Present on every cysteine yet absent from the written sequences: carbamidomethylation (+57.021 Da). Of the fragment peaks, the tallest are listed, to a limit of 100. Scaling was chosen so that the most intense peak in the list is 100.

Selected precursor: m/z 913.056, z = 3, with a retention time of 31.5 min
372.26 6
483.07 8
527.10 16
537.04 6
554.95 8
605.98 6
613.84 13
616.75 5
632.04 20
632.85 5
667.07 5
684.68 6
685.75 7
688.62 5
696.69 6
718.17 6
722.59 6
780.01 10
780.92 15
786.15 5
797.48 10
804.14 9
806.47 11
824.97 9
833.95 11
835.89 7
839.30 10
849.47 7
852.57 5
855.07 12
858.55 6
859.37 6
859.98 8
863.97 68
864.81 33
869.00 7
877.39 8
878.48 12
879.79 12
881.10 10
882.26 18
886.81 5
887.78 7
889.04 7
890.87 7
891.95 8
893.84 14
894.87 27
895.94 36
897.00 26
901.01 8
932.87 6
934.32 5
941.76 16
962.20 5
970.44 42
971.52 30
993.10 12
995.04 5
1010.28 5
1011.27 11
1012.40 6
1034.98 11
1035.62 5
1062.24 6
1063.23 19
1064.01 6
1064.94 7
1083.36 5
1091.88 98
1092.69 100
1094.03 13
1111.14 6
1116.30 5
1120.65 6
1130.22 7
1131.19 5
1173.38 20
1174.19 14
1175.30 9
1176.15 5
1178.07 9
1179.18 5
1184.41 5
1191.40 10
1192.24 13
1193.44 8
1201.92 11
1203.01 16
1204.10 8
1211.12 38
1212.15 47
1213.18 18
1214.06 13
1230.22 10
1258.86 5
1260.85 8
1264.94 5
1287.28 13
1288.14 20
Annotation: y3 +PKK 372.26 | y17 2+ 863.97 | y20 2+ +GGV 970.44 | y21 2+ +E 1034.98 | y23 2+ +GG 1091.88 | y24 2+ +Y 1173.38 | y25 2+ +G 1201.92 | b21-H2O 2+ 893.84 | b12 or b23 2+ 1011.27
Best hit: YGGGGYGGEGGVGGGYEGGSEESSEEPKK [confident]
PTMs: none
Calculated monoisotopic mass: 2736.1423 Da
Intensity explained: 21%
Cleavages seen: 7 of 28
Neutral mass: 2736.146 Da
Order taken from the database: Y1-G4, G10-V12, G13-E26, P27-K29

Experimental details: The protease used was trypsin. For these spectra the fragmentation method was CID. Fragment tolerance: 0.5 m/z.